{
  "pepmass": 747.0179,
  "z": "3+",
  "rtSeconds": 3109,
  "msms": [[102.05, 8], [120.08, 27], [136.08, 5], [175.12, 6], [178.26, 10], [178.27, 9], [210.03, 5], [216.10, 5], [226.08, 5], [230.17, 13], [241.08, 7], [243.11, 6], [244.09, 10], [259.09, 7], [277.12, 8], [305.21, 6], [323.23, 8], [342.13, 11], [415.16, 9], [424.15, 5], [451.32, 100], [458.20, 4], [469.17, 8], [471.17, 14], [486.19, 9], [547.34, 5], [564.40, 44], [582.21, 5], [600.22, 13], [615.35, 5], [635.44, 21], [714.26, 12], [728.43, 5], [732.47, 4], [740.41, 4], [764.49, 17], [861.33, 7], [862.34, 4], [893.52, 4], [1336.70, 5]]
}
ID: NENGAPEDEENFEEAIK(+304.21)
Assignment confidence: 99%
Elemental formula: C88[13C]7H144N22[15N]2O38
Monoisotopic mass: 2238.0249 Da
Matched intensity: 77%
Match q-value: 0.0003
Species: Mus musculus
Neutral mass: 2238.032 Da
Assignments:
102.05,E immonium
120.08,F immonium
216.10,a_2+
226.08,b_2-H2O+
241.08,internal EE-H2O
243.11,internal NGA
244.09,b_2+
259.09,internal EE
277.12,internal FE
305.21,tag ion
342.13,internal PED
415.16,b_4+
451.32,y_1+
458.20,a_5+
469.17,b_5-NH3+
471.17,internal PEDE
486.19,b_5+
564.40,y_2+
600.22,internal PEDEE
635.44,y_3+
714.26,internal PEDEEN
764.49,y_4+
893.52,y_5+

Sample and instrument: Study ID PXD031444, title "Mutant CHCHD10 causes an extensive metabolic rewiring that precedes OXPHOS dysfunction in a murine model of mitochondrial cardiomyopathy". The material is from Mus musculus. Sample details: material: heart. The digesting enzyme was trypsin. Instrument and fragmentation method: Orbitrap Fusion Lumos, HCD.